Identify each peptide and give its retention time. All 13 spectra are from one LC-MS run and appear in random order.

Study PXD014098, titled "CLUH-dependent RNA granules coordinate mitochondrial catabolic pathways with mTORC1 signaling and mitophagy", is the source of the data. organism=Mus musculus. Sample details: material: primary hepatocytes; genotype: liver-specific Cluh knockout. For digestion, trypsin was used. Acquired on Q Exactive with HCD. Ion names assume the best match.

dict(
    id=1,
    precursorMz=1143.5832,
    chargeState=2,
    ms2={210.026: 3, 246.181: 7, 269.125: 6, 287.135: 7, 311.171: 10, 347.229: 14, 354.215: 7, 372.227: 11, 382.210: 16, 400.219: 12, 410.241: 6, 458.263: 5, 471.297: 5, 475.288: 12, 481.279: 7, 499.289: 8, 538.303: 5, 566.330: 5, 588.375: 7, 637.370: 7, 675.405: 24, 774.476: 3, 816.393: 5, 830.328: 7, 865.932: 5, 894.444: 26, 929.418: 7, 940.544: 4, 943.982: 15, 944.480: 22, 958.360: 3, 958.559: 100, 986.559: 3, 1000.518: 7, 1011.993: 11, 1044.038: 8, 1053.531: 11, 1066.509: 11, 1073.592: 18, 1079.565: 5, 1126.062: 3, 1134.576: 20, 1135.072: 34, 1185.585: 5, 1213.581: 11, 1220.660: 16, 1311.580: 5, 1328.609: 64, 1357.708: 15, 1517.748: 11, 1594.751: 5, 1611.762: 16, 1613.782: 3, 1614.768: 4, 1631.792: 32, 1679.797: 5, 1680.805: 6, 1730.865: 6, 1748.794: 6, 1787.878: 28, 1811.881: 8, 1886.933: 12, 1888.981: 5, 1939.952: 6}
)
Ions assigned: 246.181 y2+ | 269.125 b4-H2O+ | 287.135 b4+ | 347.229 y3+ | 372.227 a5+ | 382.210 b5-H2O+ | 400.219 b5+ | 458.263 y4-NH3+ | 471.297 a6+ | 475.288 y4+ | 481.279 b6-H2O+ | 499.289 b6+ | 538.303 b7-H2O+ | 588.375 y5+ | 637.370 b8-H2O+ | 675.405 y6+ | 774.476 y7+ | 816.393 y14++ | 865.932 y15++ | 894.444 y16++ | 940.544 y9-H2O+ | 943.982 y17++ | 944.480 y17++ iso1 | 958.559 y9+ | 1000.518 y18++ | 1011.993 b20-H2O++ | 1044.038 y19++ | 1066.509 b11+ | 1073.592 y10+ | 1079.565 y20++ | 1134.576 precursor-H2O++ | 1135.072 precursor-NH3++ | 1185.585 a12+ | 1213.581 b12+ | 1220.660 y11+ | 1311.580 b13-NH3+ | 1328.609 b13+ | 1357.708 y12+ | 1517.748 y13+ | 1594.751 b16-NH3+ | 1611.762 b16+ | 1613.782 y14-H2O+ | 1614.768 y14-NH3+ | 1631.792 y14+ | 1730.865 y15+ | 1787.878 y16+ | 1811.881 b18+ | 1886.933 y17+ | 1939.952 b19+
Best hit: AGASIVGVNC[Carbamidomethyl]HFDPSVSLQTVK
Probability: 99%
RT: 137.9 min

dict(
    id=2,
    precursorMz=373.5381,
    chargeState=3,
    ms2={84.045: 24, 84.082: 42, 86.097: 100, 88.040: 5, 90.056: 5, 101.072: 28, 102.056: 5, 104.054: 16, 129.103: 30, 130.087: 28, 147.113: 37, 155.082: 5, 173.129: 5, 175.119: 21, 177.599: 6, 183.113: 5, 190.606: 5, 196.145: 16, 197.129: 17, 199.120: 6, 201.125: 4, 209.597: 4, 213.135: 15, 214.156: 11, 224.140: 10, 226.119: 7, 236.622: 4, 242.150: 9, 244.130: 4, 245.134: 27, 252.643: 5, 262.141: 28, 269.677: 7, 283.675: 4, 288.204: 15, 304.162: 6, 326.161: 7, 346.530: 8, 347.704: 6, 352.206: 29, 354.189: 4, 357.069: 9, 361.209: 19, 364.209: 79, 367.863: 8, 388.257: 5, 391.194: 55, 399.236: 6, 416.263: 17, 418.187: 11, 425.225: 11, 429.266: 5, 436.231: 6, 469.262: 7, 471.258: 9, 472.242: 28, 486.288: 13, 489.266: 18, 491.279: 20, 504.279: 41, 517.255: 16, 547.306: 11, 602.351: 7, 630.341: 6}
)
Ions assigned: 84.045 imm(Q-NH3) | 84.082 imm(K-NH3) | 86.097 imm(L/I) | 88.040 imm(D) | 101.072 imm(Q) | 104.054 imm(M) | 129.103 y1-H2O+ | 130.087 y1-NH3+ | 147.113 y1+ | 209.597 b3++ | 236.622 y4-NH3++ | 244.130 y2-H2O+ | 245.134 y4++ | 262.141 y2+ | 352.206 precursor-CH4SO+++ | 354.189 b3-CH4SO+ | 361.209 y3+ | 367.863 precursor-NH3+++ | 418.187 b3+ | 429.266 y7++ | 471.258 y4-H2O+ | 472.242 y4-NH3+ | 486.288 y8++ | 489.266 y4+ | 517.255 b4+ | 602.351 y5+ | 630.341 b5+
Best hit: M[Oxidation]NRVLQVDK
Probability: 99%
RT: 31.9 min

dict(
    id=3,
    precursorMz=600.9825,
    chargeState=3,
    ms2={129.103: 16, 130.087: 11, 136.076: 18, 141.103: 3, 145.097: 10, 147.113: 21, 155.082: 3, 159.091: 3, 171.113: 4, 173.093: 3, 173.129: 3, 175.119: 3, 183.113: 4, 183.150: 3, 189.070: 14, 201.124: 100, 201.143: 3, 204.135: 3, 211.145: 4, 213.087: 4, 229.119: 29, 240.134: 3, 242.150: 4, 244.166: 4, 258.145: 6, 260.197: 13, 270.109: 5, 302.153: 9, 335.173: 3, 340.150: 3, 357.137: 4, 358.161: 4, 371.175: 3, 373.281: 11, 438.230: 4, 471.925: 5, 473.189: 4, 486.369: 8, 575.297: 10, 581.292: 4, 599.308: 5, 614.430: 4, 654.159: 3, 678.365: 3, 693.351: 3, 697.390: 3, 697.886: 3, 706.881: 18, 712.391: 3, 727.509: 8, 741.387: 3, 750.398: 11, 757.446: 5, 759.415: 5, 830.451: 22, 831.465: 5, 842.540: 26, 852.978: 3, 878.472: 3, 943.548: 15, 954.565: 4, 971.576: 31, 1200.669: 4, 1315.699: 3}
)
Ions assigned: 129.103 y1-H2O+ | 130.087 y1-NH3+ | 147.113 y1+ | 189.070 b2+ | 204.135 y2+ | 240.134 GLS-H2O internal | 258.145 GLS internal | 270.109 PDG internal | 302.153 b3+ | 371.175 b4-H2O+ | 438.230 y4+ | 575.297 y5+ | 706.881 y14++ | 741.387 y15-H2O++ | 750.398 y15++ | 759.415 y7+ | 830.451 y8+ | 943.548 y9+ | 1200.669 y12+ | 1315.699 y13+
Best hit: MGLSPDGSLLAAIHFSGK
Probability: 99%
RT: 175.2 min

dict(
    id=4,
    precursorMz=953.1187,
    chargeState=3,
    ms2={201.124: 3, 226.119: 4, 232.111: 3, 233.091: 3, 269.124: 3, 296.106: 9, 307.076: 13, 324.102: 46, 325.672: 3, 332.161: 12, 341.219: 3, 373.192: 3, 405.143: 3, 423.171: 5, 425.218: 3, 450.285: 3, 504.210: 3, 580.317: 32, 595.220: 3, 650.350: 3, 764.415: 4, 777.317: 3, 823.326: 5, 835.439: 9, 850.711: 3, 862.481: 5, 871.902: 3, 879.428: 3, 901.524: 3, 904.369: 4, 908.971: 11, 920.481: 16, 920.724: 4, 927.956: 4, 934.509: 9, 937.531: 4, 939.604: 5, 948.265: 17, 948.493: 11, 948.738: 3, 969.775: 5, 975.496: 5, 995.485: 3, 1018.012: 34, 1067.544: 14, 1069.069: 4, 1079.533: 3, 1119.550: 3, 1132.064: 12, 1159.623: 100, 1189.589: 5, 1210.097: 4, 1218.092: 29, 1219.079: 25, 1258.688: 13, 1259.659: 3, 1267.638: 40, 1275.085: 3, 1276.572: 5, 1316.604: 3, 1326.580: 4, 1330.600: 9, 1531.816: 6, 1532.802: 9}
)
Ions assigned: 226.119 PQ internal | 296.106 a2+ | 324.102 b2+ | 373.192 VC[Carbamidomethyl]L internal | 405.143 SMAD internal | 423.171 b3+ | 450.285 y3+ | 580.317 y10++ | 595.220 b5+ | 650.350 y5+ | 764.415 y6+ | 823.326 b7+ | 835.439 y7+ | 908.971 y16++ | 934.509 y8+ | 1018.012 y18++ | 1067.544 y19++ | 1132.064 y20++ | 1159.623 y10+ | 1189.589 y21++ | 1218.092 y22++ | 1258.688 y11+ | 1267.638 y23++ | 1531.816 y13+
Best hit: YC[Carbamidomethyl]VGDEVSMADVC[Carbamidomethyl]LVPQVANAERFK
Probability: 99%
RT: 171.5 min

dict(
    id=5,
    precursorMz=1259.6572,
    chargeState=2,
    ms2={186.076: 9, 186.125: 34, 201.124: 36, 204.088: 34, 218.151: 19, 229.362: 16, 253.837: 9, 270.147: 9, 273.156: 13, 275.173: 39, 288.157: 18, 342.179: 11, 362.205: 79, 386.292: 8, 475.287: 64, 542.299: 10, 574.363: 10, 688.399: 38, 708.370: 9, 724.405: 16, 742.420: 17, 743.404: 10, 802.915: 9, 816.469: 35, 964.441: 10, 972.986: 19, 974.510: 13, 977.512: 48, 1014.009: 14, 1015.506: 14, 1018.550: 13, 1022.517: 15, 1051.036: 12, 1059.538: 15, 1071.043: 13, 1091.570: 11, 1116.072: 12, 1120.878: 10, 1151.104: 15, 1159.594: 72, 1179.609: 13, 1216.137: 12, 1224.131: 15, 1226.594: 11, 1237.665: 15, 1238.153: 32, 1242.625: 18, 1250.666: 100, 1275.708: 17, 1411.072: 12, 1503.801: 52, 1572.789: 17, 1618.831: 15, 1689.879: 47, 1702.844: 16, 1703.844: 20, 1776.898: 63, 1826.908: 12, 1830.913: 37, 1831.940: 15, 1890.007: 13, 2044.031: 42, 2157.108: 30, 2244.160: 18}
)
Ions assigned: 186.125 GK internal | 201.124 b2+ | 218.151 y2+ | 270.147 b3-H2O+ | 273.156 SGK internal | 275.173 y3+ | 288.157 b3+ | 342.179 LNN internal | 362.205 y4+ | 475.287 y5+ | 574.363 y6+ | 688.399 y7+ | 724.405 b7-H2O+ | 742.420 b7+ | 743.404 y14-H2O++ | 816.469 y8+ | 972.986 b18++ | 1014.009 b19-NH3++ | 1015.506 b10+ | 1018.550 y10+ | 1022.517 b19++ | 1051.036 y20-NH3++ | 1059.538 y20++ | 1116.072 y21++ | 1151.104 b22++ | 1159.594 y22++ | 1226.594 b12-NH3+ | 1250.666 precursor-H2O++ | 1275.708 y12+ | 1503.801 y14+ | 1618.831 y15+ | 1689.879 y16+ | 1702.844 b16+ | 1703.844 b16+ iso1 | 1776.898 y17+ | 1830.913 b17+ | 1890.007 y18+ | 2044.031 b19+ | 2157.108 b20+ | 2244.160 b21+
Best hit: TVSLNNLSADEVTRAMQNVLSGKA
Probability: 99%
RT: 206.1 min

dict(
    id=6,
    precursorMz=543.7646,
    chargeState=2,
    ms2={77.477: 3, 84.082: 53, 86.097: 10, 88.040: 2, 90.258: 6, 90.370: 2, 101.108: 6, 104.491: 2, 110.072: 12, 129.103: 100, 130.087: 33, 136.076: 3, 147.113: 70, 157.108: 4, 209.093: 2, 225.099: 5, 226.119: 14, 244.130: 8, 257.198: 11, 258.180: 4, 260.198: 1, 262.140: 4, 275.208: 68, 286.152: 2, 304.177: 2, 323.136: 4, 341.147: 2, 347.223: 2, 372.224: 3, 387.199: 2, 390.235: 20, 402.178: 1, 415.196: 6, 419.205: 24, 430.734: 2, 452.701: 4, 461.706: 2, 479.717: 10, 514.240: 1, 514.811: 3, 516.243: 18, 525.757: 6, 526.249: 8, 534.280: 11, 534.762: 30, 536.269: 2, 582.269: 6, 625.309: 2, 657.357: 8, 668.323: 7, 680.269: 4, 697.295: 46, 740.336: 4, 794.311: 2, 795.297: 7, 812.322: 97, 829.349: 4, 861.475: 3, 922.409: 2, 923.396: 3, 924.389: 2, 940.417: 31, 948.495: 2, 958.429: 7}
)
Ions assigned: 84.082 imm(K-NH3) | 88.040 imm(D) | 101.108 imm(K) | 129.103 y1-H2O+ | 130.087 y1-NH3+ | 136.076 imm(Y) | 147.113 y1+ | 244.130 y4-H2O++ | 257.198 y2-H2O+ | 258.180 y2-NH3+ | 275.208 y2+ | 304.177 b2+ | 372.224 y3-H2O+ | 390.235 y3+ | 402.178 b3-NH3+ | 419.205 b3+ | 461.706 b7-H2O++ | 534.762 precursor-H2O++ | 582.269 b4+ | 668.323 y5+ | 680.269 b5-NH3+ | 697.295 b5+ | 794.311 b6-H2O+ | 795.297 b6-NH3+ | 812.322 b6+ | 922.409 b7-H2O+ | 923.396 b7-NH3+ | 940.417 b7+
Best hit: RFDYDDKK
Probability: 99%
RT: 17.4 min

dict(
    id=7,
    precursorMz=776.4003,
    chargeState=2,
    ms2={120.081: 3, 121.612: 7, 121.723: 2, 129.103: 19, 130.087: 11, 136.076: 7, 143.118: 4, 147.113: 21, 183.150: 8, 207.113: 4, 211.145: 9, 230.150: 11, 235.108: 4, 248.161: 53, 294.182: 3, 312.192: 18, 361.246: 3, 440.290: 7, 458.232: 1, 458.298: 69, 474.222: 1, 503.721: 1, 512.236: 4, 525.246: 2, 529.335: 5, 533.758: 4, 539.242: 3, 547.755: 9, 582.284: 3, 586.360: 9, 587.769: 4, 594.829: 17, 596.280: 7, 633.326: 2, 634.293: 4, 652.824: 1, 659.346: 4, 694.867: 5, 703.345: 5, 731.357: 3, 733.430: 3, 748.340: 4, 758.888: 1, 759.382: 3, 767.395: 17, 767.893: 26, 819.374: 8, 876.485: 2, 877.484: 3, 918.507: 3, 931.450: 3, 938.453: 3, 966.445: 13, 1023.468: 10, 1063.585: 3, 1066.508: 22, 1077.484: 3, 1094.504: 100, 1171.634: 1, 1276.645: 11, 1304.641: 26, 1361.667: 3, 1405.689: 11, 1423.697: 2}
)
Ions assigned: 120.081 imm(F) | 129.103 y1-H2O+ | 130.087 y1-NH3+ | 136.076 imm(Y) | 147.113 y1+ | 183.150 PL-CO internal | 207.113 a2+ | 211.145 PL internal | 230.150 y2-H2O+ | 235.108 b2+ | 248.161 y2+ | 294.182 PLT-H2O internal | 312.192 PLT internal | 361.246 y3+ | 440.290 y4-H2O+ | 458.298 y4+ | 503.721 b9-NH3++ | 512.236 b9++ | 529.335 y5+ | 539.242 b10-NH3++ | 547.755 b10++ | 586.360 y6+ | 587.769 b11-NH3++ | 594.829 y11++ | 596.280 b11++ | 634.293 b5+ | 652.824 b12++ | 659.346 y12++ | 694.867 y13++ | 703.345 b13++ | 733.430 y7+ | 748.340 b6+ | 767.395 precursor-H2O++ | 767.893 precursor-NH3++ | 819.374 b7+ | 918.507 y9+ | 938.453 a8+ | 966.445 b8+ | 1023.468 b9+ | 1066.508 a10+ | 1077.484 b10-NH3+ | 1094.504 b10+ | 1171.634 y11-NH3+ | 1276.645 a12+ | 1304.641 b12+ | 1405.689 b13+
Best hit: YAENRNAFGAPLTK
Probability: 99%
RT: 68.2 min

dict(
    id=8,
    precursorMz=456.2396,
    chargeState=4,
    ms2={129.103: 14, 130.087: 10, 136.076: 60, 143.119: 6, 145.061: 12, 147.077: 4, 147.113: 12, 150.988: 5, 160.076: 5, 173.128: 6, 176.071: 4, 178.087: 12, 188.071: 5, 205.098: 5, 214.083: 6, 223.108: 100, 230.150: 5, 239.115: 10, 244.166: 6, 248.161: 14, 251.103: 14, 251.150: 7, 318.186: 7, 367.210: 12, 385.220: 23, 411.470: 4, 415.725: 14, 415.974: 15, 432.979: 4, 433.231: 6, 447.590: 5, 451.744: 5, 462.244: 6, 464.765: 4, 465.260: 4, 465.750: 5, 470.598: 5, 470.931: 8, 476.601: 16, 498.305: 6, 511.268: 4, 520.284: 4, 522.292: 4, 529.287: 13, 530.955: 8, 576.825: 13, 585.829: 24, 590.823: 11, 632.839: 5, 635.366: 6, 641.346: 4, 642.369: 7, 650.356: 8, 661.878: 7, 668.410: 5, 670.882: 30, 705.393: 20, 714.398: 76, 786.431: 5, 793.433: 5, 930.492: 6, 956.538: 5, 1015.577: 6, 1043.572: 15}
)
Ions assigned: 129.103 y1-H2O+ | 130.087 y1-NH3+ | 136.076 imm(Y) | 145.061 b2+ | 147.113 y1+ | 214.083 b3-H2O+ | 223.108 SY-CO internal | 230.150 y2-H2O+ | 239.115 HT internal | 248.161 y2+ | 251.103 SY internal | 251.150 HI internal | 318.186 y5++ | 367.210 y3-H2O+ | 385.220 y3+ | 447.590 y11+++ | 464.765 y7++ | 476.601 y12+++ | 498.305 y4+ | 520.284 y8-H2O++ | 529.287 y8++ | 530.955 y13+++ | 576.825 y9-H2O++ | 585.829 y9++ | 635.366 y5+ | 642.369 y10++ | 661.878 y11-H2O++ | 670.882 y11++ | 705.393 y12-H2O++ | 714.398 y12++
Best hit: GSSYSGLLERHHIHTK
Probability: 99%
RT: 49.8 min

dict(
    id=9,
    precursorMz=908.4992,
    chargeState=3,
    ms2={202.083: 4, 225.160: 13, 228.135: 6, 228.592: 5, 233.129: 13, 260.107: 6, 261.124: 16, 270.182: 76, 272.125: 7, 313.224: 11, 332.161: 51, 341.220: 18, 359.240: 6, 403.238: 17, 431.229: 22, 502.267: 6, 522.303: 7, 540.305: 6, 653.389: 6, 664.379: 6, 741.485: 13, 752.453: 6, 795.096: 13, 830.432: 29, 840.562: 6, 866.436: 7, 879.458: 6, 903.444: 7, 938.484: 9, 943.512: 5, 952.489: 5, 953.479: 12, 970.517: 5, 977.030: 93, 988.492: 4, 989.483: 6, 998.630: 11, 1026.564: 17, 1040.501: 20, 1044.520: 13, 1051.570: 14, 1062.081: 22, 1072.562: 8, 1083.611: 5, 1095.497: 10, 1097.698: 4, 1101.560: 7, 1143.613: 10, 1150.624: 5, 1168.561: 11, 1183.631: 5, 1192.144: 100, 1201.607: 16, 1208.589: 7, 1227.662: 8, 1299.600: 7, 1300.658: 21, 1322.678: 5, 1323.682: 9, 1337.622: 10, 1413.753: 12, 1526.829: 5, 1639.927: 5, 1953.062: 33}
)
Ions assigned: 233.129 PY-CO internal | 260.107 QM internal | 261.124 PY internal | 270.182 b3+ | 313.224 a4+ | 332.161 APY internal | 341.220 b4+ | 431.229 PYAV internal | 540.305 PSELL internal | 653.389 PSELLL internal | 830.432 y7+ | 943.512 y8+ | 977.030 y17++ | 1026.564 y18++ | 1062.081 y19++ | 1072.562 y9+ | 1143.613 y20++ | 1183.631 y21-NH3++ | 1192.144 y21++ | 1201.607 y10+ | 1227.662 y22++ | 1300.658 y11+ | 1413.753 y12+ | 1526.829 y13+ | 1639.927 y14+ | 1953.062 y17+
Best hit: GVLAPYAVPSELLLVEEIPRNQMGK
Probability: 99%
Likely also present: VDIDDHTDLAIEYEVSAVPTVLAIK, 3+, precursor 909.48. Ions: 741.485 y7+ | 840.562 y8+ | 998.630 y10+ | 1095.497 b10+ | 1097.698 y11+ | 1208.589 b11+ | 1337.622 b12+
RT: 211.7 min

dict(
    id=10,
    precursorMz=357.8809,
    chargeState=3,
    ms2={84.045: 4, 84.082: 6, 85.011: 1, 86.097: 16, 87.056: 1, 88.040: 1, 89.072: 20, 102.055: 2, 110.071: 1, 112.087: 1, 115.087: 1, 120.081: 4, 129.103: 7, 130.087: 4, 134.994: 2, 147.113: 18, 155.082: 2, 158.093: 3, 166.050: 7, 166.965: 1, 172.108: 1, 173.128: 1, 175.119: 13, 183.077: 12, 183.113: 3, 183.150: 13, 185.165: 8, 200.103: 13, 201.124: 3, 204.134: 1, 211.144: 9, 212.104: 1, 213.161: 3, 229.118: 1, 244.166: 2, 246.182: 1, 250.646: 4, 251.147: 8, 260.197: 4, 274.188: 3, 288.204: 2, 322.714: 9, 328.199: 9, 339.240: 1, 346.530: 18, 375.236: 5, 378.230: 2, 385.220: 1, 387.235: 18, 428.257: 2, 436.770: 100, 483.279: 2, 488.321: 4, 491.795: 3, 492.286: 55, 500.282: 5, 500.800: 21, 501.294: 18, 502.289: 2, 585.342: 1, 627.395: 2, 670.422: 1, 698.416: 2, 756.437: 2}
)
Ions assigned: 84.045 imm(E-H2O) | 86.097 imm(L/I) | 102.055 imm(E) | 112.087 imm(R-NH3) | 158.093 y1-NH3+ | 172.108 a2+ | 173.128 LS-CO internal | 175.119 y1+ | 183.077 b2-NH3+ | 183.113 LS-H2O internal | 200.103 b2+ | 201.124 LS internal | 229.118 VE internal | 288.204 y2+ | 322.714 y5++ | 375.236 y3+ | 378.230 y6-H2O++ | 385.220 VER internal | 387.235 y6++ | 428.257 y7-NH3++ | 436.770 y7++ | 488.321 y4+ | 491.795 y8-H2O++ | 492.286 y8-NH3++ | 500.800 y8++ | 627.395 y5-NH3+ | 756.437 y6-NH3+
Best hit: AQVERLSIR
Probability: 99%
RT: 51.8 min

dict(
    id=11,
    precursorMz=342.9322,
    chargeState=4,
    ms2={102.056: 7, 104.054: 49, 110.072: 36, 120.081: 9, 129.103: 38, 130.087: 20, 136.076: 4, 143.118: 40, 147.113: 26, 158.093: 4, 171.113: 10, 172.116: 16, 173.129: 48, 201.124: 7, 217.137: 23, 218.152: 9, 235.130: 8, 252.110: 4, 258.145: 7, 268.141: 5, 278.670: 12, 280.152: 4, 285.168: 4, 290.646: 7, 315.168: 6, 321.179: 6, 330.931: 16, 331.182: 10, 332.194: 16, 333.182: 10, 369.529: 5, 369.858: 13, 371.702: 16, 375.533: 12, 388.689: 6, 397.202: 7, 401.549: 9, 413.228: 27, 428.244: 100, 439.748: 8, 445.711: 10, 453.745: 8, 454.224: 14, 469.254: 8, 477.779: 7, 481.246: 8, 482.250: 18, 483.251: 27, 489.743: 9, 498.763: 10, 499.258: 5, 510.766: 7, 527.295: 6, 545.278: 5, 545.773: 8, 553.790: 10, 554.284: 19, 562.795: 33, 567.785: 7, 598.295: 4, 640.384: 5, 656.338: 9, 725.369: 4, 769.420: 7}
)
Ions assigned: 102.056 imm(E) | 104.054 imm(M) | 110.072 imm(H) | 129.103 y1-H2O+ | 130.087 y1-NH3+ | 147.113 y1+ | 201.124 y2-NH3+ | 217.137 a2+ | 218.152 y2+ | 235.130 y4++ | 290.646 y5-H2O++ | 315.168 y3-NH3+ | 332.194 y3+ | 375.533 y9+++ | 413.228 y10+++ | 469.254 y4+ | 498.763 y8++ | 527.295 QRIE internal | 553.790 y9-H2O++ | 554.284 y9-NH3++ | 562.795 y9++ | 598.295 y5+
Best hit: MLQRIEEHNAK
Probability: 99%
RT: 26.4 min

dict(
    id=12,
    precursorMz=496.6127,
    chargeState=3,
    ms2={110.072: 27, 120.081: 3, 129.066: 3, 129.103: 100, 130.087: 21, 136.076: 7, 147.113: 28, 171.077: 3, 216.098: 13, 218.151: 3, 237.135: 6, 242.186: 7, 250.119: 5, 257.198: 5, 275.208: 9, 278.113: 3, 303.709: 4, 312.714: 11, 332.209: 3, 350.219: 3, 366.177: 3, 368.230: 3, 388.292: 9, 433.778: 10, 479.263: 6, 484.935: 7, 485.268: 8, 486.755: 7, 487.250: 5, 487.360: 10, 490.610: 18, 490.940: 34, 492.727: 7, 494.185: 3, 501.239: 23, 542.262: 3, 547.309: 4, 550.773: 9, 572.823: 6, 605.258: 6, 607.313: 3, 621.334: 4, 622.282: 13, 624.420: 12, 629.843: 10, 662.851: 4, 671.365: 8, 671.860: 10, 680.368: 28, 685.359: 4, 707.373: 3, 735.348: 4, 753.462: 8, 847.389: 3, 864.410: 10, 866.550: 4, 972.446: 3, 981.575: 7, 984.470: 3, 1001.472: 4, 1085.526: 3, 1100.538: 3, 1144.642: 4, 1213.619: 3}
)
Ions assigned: 110.072 imm(H) | 129.103 y1-H2O+ | 130.087 y1-NH3+ | 136.076 imm(Y) | 147.113 y1+ | 216.098 TN internal | 237.135 HV internal | 242.186 IK internal | 250.119 NY-CO internal | 257.198 y2-H2O+ | 275.208 y2+ | 278.113 NY internal | 312.714 y5++ | 350.219 HVI internal | 366.177 EHV internal | 368.230 y6-H2O++ | 388.292 y3+ | 433.778 y7++ | 479.263 IEHV internal | 487.360 y4+ | 490.610 precursor-H2O+++ | 490.940 precursor-NH3+++ | 492.727 b8-NH3++ | 494.185 TNYD internal | 501.239 b8++ | 542.262 b9-NH3++ | 550.773 b9++ | 572.823 y9++ | 605.258 b5-NH3+ | 607.313 b10++ | 621.334 y10-NH3++ | 622.282 b5+ | 624.420 y5+ | 629.843 y10++ | 662.851 b11-NH3++ | 671.365 b11++ | 671.860 y11-NH3++ | 680.368 y11++ | 753.462 y6+ | 847.389 b7-NH3+ | 864.410 b7+ | 866.550 y7+ | 981.575 y8+ | 1001.472 b8+ | 1100.538 b9+ | 1144.642 y9+ | 1213.619 b10+
Best hit: KTNYDIEHVIKK
Probability: 99%
RT: 54.6 min

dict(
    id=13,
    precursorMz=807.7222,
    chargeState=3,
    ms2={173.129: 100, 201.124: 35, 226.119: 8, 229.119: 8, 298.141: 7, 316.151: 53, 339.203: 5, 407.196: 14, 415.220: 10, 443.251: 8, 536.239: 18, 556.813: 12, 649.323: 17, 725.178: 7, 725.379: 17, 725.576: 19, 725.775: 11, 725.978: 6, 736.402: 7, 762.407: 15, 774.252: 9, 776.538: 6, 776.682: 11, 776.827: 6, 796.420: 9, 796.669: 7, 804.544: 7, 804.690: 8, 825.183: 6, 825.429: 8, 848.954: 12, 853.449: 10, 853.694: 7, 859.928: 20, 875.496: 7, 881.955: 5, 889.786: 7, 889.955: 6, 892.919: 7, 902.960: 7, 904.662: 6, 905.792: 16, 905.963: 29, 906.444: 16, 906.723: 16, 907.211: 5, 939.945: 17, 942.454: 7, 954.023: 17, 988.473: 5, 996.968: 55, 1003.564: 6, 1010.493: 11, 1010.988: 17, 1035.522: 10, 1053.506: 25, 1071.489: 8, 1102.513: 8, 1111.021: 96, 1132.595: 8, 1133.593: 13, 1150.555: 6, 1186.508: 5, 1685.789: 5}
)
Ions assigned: 173.129 a2+ | 201.124 b2+ | 229.119 LD internal | 298.141 b3-H2O+ | 316.151 b3+ | 407.196 y3+ | 536.239 y4+ | 649.323 y5+ | 762.407 y6+ | 859.928 y14++ | 875.496 y7+ | 939.945 y15++ | 996.968 y16++ | 1035.522 y8+ | 1053.506 y17++ | 1071.489 b9+ | 1102.513 y18-NH3++ | 1111.021 y18++ | 1150.555 y9+
Best hit: SLDINC[Carbamidomethyl]PRDVTDC[Carbamidomethyl]LLIEMEK
Probability: 99%
RT: 177.5 min